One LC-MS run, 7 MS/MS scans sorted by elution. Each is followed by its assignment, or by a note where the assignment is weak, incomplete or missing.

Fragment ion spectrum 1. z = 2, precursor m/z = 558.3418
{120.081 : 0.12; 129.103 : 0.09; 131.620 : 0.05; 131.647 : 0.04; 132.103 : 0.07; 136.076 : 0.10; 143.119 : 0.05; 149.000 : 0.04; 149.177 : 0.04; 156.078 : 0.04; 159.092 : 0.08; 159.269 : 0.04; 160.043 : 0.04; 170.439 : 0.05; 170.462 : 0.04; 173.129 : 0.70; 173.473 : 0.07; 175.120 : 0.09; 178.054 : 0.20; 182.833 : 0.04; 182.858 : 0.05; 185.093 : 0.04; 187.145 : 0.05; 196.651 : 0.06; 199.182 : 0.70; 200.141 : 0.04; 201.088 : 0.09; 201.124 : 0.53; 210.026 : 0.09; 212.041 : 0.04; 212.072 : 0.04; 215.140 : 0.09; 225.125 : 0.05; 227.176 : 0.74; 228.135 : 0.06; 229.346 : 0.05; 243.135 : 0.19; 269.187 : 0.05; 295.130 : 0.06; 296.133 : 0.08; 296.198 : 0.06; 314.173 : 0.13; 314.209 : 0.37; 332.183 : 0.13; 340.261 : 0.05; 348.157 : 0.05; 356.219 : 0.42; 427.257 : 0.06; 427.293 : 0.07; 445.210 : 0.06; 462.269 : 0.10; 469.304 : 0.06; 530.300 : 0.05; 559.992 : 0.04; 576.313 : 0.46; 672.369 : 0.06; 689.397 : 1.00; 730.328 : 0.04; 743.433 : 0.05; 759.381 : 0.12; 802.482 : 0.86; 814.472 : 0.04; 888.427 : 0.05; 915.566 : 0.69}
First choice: SIIILNSVTR (prob. 99%)
Mods: none
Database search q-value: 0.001
Stretches of unproven order: S1-I2, S7-T9
Fragment annotation:
ion	m/z
a2	173.13
y1	175.12
internal II-CO	199.18
internal LN-CO	200.14
b2	201.12
internal II	227.18
internal LN	228.14
b3-H2O	296.20
b3	314.21
internal III	340.26
b4	427.29
y4	462.27
y5	576.31
y6-NH3	672.37
y6	689.40
y7	802.48
y8	915.57

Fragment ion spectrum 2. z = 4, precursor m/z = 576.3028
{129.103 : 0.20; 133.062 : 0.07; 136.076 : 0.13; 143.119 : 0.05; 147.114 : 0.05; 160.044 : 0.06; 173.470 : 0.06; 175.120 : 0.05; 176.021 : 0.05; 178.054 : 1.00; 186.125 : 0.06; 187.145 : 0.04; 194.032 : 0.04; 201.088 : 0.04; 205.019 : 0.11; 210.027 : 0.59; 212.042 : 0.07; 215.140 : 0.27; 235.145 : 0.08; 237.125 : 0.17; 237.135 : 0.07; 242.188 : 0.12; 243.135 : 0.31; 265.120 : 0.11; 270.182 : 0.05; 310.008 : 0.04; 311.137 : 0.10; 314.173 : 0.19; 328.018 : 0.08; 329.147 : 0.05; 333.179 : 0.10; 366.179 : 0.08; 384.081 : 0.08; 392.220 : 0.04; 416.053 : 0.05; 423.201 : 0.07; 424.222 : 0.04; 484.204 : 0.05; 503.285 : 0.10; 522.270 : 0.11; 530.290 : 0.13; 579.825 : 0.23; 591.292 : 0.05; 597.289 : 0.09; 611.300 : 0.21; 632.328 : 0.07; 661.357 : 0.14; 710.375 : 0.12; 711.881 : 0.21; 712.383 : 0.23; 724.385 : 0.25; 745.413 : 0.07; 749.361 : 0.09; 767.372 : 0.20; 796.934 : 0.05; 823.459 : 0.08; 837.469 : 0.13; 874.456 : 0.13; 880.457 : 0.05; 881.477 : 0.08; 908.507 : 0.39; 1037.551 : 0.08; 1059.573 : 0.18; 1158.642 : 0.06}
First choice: VHEGVSTGITYVGKELEGIGEK (prob. 99%)
Mods: none
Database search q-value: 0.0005
Protein match: TldD protein, part of proposed TldE/TldD proteolytic complex (KsCSTR_43030, Q1PX64)
Protein positions: 21-42
Stretches of unproven order: V1-H2, S6-T7, G13-K14, G18-I19, G20-E21
Fragment annotation:
ion	m/z
y1-H2O	129.10
imm. Y	136.08
y1	147.11
b2	237.14
y3	333.18
b3	366.18
b4	423.20
y5	503.29
b5	522.27
y10^2	530.29
y11^2	579.83
b6-H2O	591.29
y6	632.33
y12^2	661.36
y13^2	711.88
y13^2 isotope	712.38
y7	745.41
b8-H2O	749.36
b8	767.37
y15^2	796.93
y8	874.46
b9	880.46
y10	1059.57
y11	1158.64
Probably co-isolated: LEALIC(cam)YIR (2+), giving y1 175.12, b2 243.14, b3 314.17, y4 611.30, y5 724.39, y6 837.47, y7 908.51, y8 1037.55

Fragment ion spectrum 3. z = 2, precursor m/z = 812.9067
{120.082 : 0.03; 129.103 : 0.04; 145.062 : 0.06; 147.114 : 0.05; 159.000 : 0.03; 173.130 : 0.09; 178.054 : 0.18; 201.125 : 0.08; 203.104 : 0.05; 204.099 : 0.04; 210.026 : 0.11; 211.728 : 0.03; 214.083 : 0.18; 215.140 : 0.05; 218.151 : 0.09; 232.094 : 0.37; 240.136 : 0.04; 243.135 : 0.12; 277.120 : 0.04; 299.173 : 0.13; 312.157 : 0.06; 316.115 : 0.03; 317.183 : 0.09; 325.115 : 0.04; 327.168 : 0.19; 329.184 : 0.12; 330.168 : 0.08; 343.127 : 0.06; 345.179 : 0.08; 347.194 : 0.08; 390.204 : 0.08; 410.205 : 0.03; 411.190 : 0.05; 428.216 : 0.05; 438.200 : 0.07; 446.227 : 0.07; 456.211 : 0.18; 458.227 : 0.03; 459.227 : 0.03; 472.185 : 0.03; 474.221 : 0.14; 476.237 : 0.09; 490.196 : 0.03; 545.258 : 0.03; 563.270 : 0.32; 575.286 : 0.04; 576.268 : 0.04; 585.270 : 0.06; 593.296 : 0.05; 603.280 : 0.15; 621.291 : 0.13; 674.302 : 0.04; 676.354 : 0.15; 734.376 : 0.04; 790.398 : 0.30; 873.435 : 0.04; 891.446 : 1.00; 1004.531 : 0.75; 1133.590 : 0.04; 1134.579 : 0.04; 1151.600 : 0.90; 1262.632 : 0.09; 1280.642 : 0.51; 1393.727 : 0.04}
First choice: SGSLEFITNLSEEAK (prob. 99%)
Mods: none
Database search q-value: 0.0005
Stretches of unproven order: S1-G2
Fragment annotation:
ion	m/z
imm. F	120.08
y1-H2O	129.10
b2	145.06
y1	147.11
y2-NH3	201.13
a3	204.10
b3-H2O	214.08
internal IT	215.14
y2	218.15
b3	232.09
internal LE	243.14
internal EF	277.12
a4	317.18
b4-H2O	327.17
y3-H2O	329.18
y3-NH3	330.17
b4	345.18
y3	347.19
internal LEF	390.20
y8^2	446.23
b5-H2O	456.21
y4-H2O	458.23
b5	474.22
y4	476.24
y5-H2O	545.26
y5	563.27
a6	593.30
b6-H2O	603.28
b6	621.29
y6	676.35
b7	734.38
y7	790.40
y8-H2O	873.44
y8	891.45
y9	1004.53
y10-H2O	1133.59
y10-NH3	1134.58
y10	1151.60
y11-H2O	1262.63
y11	1280.64
y12	1393.73

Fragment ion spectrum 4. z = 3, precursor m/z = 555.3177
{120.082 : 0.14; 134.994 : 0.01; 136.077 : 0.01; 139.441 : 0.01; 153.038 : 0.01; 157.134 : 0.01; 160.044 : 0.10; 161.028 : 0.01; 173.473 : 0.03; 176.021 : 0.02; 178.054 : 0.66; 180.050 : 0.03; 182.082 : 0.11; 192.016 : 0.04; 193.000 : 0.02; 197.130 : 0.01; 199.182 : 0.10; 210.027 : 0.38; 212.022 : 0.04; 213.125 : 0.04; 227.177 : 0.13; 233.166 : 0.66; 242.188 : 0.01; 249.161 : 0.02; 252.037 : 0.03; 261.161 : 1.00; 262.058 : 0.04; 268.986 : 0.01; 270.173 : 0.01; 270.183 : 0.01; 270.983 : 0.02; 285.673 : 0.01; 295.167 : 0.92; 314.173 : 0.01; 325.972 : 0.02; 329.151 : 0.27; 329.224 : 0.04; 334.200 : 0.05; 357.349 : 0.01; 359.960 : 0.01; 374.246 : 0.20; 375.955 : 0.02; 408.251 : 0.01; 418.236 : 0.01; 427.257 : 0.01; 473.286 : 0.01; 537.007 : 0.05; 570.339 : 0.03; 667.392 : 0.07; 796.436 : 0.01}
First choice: ALEIVQTLEPPGIGAR (prob. 90%)
Mods: none
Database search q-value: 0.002
Protein match: RNA polymerase sigma-54 factor RpoN (rpoN, A0A2C9CAG9)
Protein positions: 188-203
Stretches of unproven order: A1-E3, V5-L8, G12-R16
Fragment annotation:
ion	m/z
a2	157.13
y6^2	285.67
b3	314.17
y7^2	334.20
b4	427.26
y5	473.29
y6	570.34
y7	667.39
y8	796.44

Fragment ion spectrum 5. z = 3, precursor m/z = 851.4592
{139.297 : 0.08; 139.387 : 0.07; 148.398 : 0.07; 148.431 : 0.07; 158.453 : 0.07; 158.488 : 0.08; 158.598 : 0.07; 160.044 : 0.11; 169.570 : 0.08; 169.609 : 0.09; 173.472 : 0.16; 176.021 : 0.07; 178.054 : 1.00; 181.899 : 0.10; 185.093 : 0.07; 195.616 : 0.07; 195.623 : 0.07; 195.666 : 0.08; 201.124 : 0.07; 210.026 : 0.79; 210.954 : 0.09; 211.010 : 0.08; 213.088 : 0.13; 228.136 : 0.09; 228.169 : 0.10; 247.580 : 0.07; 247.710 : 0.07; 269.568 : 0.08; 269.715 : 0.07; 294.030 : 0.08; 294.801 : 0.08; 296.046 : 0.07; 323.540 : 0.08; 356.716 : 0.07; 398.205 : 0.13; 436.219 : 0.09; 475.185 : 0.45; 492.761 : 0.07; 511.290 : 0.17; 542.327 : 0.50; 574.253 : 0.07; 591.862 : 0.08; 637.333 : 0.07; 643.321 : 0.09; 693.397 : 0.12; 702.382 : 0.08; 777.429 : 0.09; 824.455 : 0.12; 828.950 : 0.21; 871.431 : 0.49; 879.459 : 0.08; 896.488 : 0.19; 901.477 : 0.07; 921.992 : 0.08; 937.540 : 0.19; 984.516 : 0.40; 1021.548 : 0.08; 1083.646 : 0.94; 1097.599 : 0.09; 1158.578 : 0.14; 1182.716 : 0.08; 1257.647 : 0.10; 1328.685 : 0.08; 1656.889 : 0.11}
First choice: SPVNLSIGQPDFDVPGEIKEVAIK (prob. 90%)
Mods: none
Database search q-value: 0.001
Protein match: Aminotransferase (aspC, Q1PX69)
Protein positions: 26-49
Stretches of unproven order: S1-P2, V3-N4, S6-Q9, P10-D13, P15-K24
Fragment annotation:
ion	m/z
b2	185.09
b4	398.21
internal PDFD	475.19
b5	511.29
y10^2	542.33
internal PDFDV	574.25
y11^2	591.86
b7-H2O	693.40
y15^2	828.95
b9-NH3	879.46
b9	896.49
y19^2	1021.55
y10	1083.65
y11	1182.72
y15	1656.89

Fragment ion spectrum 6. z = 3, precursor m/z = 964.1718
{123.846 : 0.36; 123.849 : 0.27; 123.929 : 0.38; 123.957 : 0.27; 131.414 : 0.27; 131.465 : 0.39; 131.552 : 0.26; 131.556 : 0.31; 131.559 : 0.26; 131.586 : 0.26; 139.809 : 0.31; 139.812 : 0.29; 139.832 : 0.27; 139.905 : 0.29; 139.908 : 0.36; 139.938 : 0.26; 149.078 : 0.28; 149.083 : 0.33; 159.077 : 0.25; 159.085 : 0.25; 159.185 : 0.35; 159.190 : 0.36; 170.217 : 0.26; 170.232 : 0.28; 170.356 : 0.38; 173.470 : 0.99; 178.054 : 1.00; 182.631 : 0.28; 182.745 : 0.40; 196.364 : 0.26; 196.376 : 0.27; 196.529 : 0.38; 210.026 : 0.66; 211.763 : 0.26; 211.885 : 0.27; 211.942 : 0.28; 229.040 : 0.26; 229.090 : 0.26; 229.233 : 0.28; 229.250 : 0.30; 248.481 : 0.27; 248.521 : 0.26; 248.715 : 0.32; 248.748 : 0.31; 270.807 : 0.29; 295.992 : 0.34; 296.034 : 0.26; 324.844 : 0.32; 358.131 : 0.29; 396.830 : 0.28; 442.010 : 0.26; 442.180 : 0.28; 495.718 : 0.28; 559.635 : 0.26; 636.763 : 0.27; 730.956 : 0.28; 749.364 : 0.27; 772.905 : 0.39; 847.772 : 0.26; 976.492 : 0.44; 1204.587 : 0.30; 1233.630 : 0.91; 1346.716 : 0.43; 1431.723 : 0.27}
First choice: KSVETPVYDANINILGSLNLC(cam)QLSNK (prob. 60%)
Fragment annotation:
ion	m/z
y6	749.36
b14^2	772.91
y8	976.49
b11	1204.59
y11	1233.63
y12	1346.72
b13	1431.72

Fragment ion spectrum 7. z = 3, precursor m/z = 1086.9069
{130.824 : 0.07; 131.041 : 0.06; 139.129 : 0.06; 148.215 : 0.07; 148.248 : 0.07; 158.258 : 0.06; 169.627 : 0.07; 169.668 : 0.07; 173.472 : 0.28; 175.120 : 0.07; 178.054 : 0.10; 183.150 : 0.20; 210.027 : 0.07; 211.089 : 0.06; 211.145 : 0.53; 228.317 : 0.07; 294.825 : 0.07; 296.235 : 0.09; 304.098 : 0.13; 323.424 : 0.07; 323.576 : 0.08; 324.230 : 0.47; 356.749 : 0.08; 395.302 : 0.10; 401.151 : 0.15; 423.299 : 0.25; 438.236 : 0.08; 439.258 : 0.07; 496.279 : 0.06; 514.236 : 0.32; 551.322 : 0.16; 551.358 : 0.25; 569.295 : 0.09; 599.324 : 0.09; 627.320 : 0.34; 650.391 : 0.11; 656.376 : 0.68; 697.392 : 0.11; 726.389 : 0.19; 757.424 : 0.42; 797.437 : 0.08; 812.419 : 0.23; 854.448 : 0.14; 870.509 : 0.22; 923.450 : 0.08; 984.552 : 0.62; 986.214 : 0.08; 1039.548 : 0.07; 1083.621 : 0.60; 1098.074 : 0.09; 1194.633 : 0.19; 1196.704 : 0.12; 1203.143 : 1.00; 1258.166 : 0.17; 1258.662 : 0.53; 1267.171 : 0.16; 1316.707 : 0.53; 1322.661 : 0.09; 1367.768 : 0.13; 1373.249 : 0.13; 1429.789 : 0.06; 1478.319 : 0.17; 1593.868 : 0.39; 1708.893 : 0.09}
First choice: DGMPLIVQPLTEQKDPEGNIVNLTPAEIAR (prob. 99%)
Mods: none
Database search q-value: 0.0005
Stretches of unproven order: D1-M3, P9-L10, T11-K14, P16-E17, G18-N19, P25-A29
Fragment annotation:
ion	m/z
y1	175.12
internal PL-CO	183.15
internal PL	211.15
b3	304.10
internal PLI	324.23
b4	401.15
internal PLIV	423.30
b5	514.24
internal PLIVQ	551.36
internal PLTEQ	569.30
a6	599.32
b6	627.32
y6	656.38
internal PLTEQK	697.39
b7	726.39
y7	757.42
y15^2	797.44
b8	854.45
y8	870.51
y9	984.55
y10	1083.62
y20^2	1098.07
y22-NH3^2	1194.63
y11	1196.70
y22^2	1203.14
y23-H2O^2	1258.17
y23-NH3^2	1258.66
y23^2	1267.17
y24^2	1316.71
y13	1367.77
y25^2	1373.25
y26^2	1429.79
y27^2	1478.32
y15	1593.87
y16	1708.89

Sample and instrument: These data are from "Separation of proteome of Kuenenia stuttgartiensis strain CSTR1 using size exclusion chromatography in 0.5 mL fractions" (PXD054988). The sample originates from Candidatus Kuenenia stuttgartensis. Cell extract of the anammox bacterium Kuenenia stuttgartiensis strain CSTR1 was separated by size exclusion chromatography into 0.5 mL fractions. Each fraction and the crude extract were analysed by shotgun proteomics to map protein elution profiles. Sample conditions: run type: fraction series; strain: CSTR1; material: cell extract; extract: size exclusion fraction F17 (0.5 mL); fraction: F17. The sample was digested using trypsin. Fragmentation by HCD; spectra measured on Orbitrap Fusion.